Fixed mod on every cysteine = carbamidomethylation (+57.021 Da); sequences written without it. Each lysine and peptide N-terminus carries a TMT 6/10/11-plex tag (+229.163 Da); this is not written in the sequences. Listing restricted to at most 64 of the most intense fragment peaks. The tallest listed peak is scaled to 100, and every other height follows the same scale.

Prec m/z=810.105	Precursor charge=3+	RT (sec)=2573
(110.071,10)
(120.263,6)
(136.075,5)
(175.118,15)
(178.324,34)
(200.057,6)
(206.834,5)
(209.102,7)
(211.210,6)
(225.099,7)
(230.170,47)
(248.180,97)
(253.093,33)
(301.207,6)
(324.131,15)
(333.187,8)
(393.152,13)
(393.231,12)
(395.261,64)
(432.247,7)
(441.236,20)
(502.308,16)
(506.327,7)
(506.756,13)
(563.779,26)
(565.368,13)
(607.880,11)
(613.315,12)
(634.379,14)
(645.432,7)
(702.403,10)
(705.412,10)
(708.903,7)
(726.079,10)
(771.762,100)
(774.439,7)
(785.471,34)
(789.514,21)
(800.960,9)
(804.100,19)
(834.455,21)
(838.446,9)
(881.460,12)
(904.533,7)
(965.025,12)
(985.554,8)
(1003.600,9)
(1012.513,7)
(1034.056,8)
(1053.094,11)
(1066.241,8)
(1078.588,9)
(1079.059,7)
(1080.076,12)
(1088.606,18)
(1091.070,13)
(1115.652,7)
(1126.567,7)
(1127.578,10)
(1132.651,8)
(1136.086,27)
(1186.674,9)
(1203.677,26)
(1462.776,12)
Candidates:
1. DHASIQMNVAEVDKVTGR: near certain, 99%
PTMs: only the fixed ones
Elemental formula: C97[13C]8H176N28[15N]2O33S
Calculated monoisotopic mass: 2427.2946 Da
Intensity explained: 39%
Backbone bonds with an ion: 11 of 17
Order not fixed by the main ion series: D1-I5, K14-V15, T16-G17
Peaks accounted for: 110.071 imm. H; 175.118 y1; 230.170 intact tag; 333.187 y3; 395.261 y5^2; 441.236 b6^2; 502.308 y7^2; 506.756 b7^2; 563.779 b8^2; 613.315 b9^2; 708.903 y11^2; 774.439 y12^2; 789.514 y5; 804.100 p-H2O^3; 838.446 y13^2; 881.460 b6; 904.533 y6; 965.025 y16-H2O^2; 1003.600 y7; 1012.513 b7; 1034.056 y17-NH3^2; 1126.567 b8; 1127.578 b17^2; 1132.651 y8; 1186.674 y9-NH3; 1203.677 y9
Apparently also in the isolation window: YIQAEPPTNK, charge 2, m/z 809.96; its peaks: 634.379 b3; 705.412 b4; 785.471 y5; 834.455 b5; 985.554 y7

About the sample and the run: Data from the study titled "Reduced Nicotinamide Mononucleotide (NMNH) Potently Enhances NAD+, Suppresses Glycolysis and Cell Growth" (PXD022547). The sample derives from Homo sapiens. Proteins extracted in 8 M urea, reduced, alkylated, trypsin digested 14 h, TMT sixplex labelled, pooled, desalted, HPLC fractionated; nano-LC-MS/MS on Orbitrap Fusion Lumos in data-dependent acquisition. Conditions of this sample: material: cultured cells. Proteolysis was carried out with trypsin. Note that the data were acquired on Orbitrap Fusion Lumos with HCD fragmentation.